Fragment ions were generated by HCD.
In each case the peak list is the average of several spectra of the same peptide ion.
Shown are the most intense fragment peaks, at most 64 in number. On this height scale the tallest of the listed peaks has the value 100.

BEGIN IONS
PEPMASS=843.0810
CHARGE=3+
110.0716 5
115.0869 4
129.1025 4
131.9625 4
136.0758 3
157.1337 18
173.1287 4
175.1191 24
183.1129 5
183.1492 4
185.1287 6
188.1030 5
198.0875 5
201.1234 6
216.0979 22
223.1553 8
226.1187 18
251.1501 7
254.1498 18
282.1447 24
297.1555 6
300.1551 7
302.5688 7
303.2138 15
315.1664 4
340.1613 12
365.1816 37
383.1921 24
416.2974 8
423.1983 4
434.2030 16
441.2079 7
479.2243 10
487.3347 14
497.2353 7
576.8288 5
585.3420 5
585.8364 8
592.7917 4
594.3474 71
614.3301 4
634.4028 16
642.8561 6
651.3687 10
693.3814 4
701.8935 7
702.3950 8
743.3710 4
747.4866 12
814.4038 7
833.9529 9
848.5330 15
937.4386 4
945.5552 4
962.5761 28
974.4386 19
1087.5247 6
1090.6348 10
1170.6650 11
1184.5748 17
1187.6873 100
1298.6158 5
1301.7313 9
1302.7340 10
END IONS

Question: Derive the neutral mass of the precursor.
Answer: Neutral mass = 3 × (m/z − 1.00728) = 2526.221 Da.

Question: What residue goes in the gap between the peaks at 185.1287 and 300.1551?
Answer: The spacing of 115.0264 matches aspartate (D), whose residue mass is 115.0269.

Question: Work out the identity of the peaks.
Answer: 175.12 is y1; 282.14 is b3-H2O; 974.44 is y7; 157.13 is a2; 1184.57 is y9; 814.40 is y6; 300.16 is b3; 1087.52 is y8; 297.16 is SIN-H2O internal; 185.13 is b2; 110.07 is immonium H; 1298.62 is y10; 592.79 is y9^2; 315.17 is SIN internal; 614.33 is y4; 743.37 is y5; 136.08 is immonium Y

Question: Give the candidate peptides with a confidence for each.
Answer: AIDAYEKHTSINPLC[Carbamidomethyl]AELYYR
Conf.: 0.99

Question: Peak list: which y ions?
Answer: y1, y4, y5, y6, y7, y8, y9 and y10.

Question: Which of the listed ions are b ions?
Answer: b2 and b3.

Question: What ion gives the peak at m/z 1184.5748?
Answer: At m/z 1184.5748 the ion is y9, which denotes the last 9 residues (PLCAELYYR), charge 1+.